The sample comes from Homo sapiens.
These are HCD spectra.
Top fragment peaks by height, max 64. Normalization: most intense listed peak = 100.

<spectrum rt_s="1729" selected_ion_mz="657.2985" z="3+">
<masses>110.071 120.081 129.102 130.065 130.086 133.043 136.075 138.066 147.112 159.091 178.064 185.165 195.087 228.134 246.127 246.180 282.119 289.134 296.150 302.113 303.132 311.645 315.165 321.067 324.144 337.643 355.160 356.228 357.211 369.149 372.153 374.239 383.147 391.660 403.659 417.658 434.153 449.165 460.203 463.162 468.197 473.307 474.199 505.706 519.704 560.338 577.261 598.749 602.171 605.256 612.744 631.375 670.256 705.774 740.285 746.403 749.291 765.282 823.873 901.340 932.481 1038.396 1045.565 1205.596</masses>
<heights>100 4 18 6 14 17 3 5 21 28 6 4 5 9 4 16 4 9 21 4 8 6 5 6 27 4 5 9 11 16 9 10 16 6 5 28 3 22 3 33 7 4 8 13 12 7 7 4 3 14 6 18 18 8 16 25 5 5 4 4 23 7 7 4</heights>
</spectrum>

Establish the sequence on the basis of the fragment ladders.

The precursor has m/z 657.2985 and charge 3+, which gives a neutral mass of 1968.874 Da.

Start at 19.018 (water plus a proton) and follow the y series from the C-terminus:
y1 147.112: +128.094 = K
y2 246.180: +99.068 = V
y3 374.239: +128.059 = Q
y4 473.307: +99.068 = V
y5 560.338: +87.031 = S
y6 631.375: +71.037 = A
y7 746.403: +115.028 = D
y8 932.481: +186.078 = W
y9 1045.565: +113.084 = L/I
y10 1205.596: +160.031 = C(+57.02)
Subtracting the last y ion from MH+: 764.28 = a gap, left open

b ladder, starting at 1.007 for a proton, read from the N-terminus:
b2 324.144: +323.137 = possibly H + W (order not shown)
b4 468.197: +144.053 = possibly G + S (order not shown)
b5 605.256: +137.059 = H
b6 765.282: +160.026 = C(+57.02)
b8 1038.396: +273.114 = possibly C(+57.02) + L/I, or S + W (order not shown)

These steps get as far as [323.137][144.053]HC(cam)C(cam)LWDASVQVK, leaving the gaps open. Each L may be isoleucine.

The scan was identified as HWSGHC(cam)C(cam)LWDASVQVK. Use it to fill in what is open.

Gap 323.137 -> HW (323.138)
Gap 144.053 -> SG (144.053)
Its calculated mass is 1968.872 Da, and the precursor gives 1968.874.

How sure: 99%
Labelled peaks:
ion	m/z
imm H	110.07
b7(2+)	463.16
imm W	159.09
b2	324.14
y7	746.40
y8	932.48
y1	147.11
a2	296.15
b10(2+)	670.26
y1-H2O	129.10
y6	631.38
imm C(cam)	133.04
b6(2+)	383.15
b12-H2O(2+)	740.29
y2	246.18
b5	605.26
y1-NH3	130.09
b8(2+)	519.70
y3-NH3	357.21
y3	374.24
y3-H2O	356.23
VQ internal	228.13
b11(2+)	705.77
b5(2+)	303.13
y9	1045.57
y5	560.34
b8	1038.40
b4	468.20
a5	577.26
b9(2+)	612.74
C(cam)C(cam) internal	321.07
b12(2+)	749.29
SVQ internal	315.17
GH internal	195.09
b6	765.28
y4	473.31
SGH internal	282.12
WD internal	302.11
y10	1205.60
y14(2+)	823.87
C(cam)C(cam)L internal	434.15
C(cam)LW internal	460.20